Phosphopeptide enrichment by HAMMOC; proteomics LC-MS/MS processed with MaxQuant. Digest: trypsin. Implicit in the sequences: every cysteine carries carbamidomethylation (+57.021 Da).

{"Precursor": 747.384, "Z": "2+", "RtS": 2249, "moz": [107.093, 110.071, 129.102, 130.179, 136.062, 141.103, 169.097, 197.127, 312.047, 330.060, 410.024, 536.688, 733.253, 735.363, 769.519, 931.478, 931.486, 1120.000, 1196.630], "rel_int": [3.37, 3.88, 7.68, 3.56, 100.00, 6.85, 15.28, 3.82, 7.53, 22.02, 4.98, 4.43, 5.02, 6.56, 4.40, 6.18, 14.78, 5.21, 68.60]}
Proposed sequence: APEPPAPVSESVSAR
Est. probability: 0.90
Modified residues: none
Molecular formula: C64H104N18O23
Calculated mass: 1492.7522 Da
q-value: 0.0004
Peak labels: 735.363 y7; 931.486 y9; 1196.630 y12; 169.097 b2; 141.103 a2